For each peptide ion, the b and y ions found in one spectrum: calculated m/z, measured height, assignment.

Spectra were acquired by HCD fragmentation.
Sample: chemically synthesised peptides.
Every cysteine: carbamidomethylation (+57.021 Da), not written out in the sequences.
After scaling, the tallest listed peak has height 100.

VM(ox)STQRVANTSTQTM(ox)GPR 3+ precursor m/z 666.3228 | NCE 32
175.119 1 y1+
247.111 23 b2+
272.172 1 y2+
289.142 1 y5++
329.193 7 y3+
334.143 4 b3+
353.171 2 y6++
360.179 6 b6++
403.695 3 y7++
409.713 5 b7++
445.232 5 b8++
447.211 1 y8++
476.229 6 y4+
497.735 1 y9++
502.253 7 b9++
552.777 6 b10++
554.756 1 y10++
563.249 1 b5+
577.276 17 y5+
705.335 15 y6+
717.860 4 y13++
719.350 2 b6+
781.889 6 y14++
806.383 24 y7+
818.419 4 b7+
832.413 12 y15++
875.929 100 y16++
889.456 6 b8+
893.415 18 y8+
949.446 16 y17++
994.462 6 y9+
1003.499 6 b9+
1104.547 2 b10+
1108.505 6 y10+
1179.542 2 y11+
1191.579 2 b11+

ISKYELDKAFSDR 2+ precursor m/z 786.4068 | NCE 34
175.119 63 y1+
201.123 7 b2+
290.146 5 y2+
329.218 13 b3+
362.193 3 y6++
377.178 17 y3+
419.706 1 y7++
476.248 4 y8++
492.282 31 b4+
524.246 23 y4+
540.770 7 y9++
595.283 47 y5+
621.324 15 b5+
622.301 35 y10++
686.349 50 y11++
723.378 92 y6+
729.865 65 y12++
734.408 5 b6+
838.405 64 y7+
849.435 7 b7+
951.489 73 y8+
977.530 3 b8+
1048.567 2 b9+
1080.532 88 y9+
1243.595 100 y10+
1371.690 11 y11+
1397.695 2 b12+
1458.722 6 y12+

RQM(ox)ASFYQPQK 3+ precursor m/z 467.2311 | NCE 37
143.087 1 b2++
147.113 8 y1+
186.616 2 y3++
216.605 53 b3++
252.123 2 b4++
275.171 10 y2+
285.167 30 b2+
295.639 6 b5++
332.177 1 y5++
372.224 100 y3+
432.202 34 b3+
500.283 2 y4+
503.239 17 b4+
590.271 21 b5+
663.346 10 y5+
737.340 16 b6+
810.414 6 y6+
897.446 2 y7+
900.403 2 b7+
968.484 1 y8+
1028.462 1 b8+

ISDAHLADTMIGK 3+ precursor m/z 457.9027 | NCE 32
147.113 56 y1+
159.113 11 y3++
201.123 31 b2+
204.134 100 y2+
317.218 50 y3+
448.259 9 y4+
493.260 39 y9++
524.246 32 b5+
528.779 26 y10++
549.307 19 y5+
586.292 16 y11++
629.808 57 y12++
664.333 13 y6+
735.371 57 y7+
848.455 50 y8+
985.514 6 y9+
1055.483 12 b10+

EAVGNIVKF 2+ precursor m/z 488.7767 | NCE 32
166.086 34 y1+
201.087 38 b2+
294.181 100 y2+
300.155 3 b3+
310.692 1 y5++
339.203 15 y6++
388.737 4 y7++
393.250 30 y3+
471.220 2 b5+
506.334 14 y4+
584.304 5 b6+
620.377 13 y5+
677.398 78 y6+
683.372 1 b7+
776.466 29 y7+
811.467 2 b8+
847.504 5 y8+